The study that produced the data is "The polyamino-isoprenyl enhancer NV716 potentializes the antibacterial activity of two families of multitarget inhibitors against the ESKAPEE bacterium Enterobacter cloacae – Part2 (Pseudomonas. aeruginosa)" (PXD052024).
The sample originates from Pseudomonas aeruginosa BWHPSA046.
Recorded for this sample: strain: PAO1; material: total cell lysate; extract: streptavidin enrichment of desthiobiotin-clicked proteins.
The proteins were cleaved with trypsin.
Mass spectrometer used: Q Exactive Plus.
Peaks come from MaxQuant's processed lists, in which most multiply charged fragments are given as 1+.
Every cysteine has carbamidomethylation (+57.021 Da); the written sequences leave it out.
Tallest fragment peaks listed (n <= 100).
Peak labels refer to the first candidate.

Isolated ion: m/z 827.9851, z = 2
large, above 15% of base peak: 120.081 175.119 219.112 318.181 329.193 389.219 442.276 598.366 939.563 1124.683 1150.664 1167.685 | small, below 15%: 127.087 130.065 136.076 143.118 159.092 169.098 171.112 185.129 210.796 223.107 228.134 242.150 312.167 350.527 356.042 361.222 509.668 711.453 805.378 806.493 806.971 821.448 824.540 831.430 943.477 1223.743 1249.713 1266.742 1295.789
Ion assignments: y1 +R at 175.12; y3 +PG at 329.19; y4 +I at 442.28; y6 +GV at 598.37; y7 +L at 711.45; y8 +I at 824.54; y9 +D at 939.56; y11 +GK[Carbamyl] at 1167.69; y12 +V at 1266.74; b2 +FA at 219.11; b3 +V at 318.18; b4 +A at 389.22; b8 at 831.43; y3-NH3 at 312.17; y11-NH3 at 1150.66; y12-NH3 at 1249.71; a4 at 361.22; internal AV-CO at 143.12; internal AV at 171.11; internal AVG at 228.13; internal AVA at 242.15; Imm-F at 120.08
Best hit: FAVAVGK[Carbamyl]DILGVIPGR
Assignment confidence: 0.90
Modified residues: carbamylation on K7
Molecular formula: C76H127N21O20
Calculated mass: 1653.9566 Da
Precursor mass error: -0.6 ppm
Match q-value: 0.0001
Species: Pseudomonas aeruginosa
Precursor neutral mass: 1653.956 Da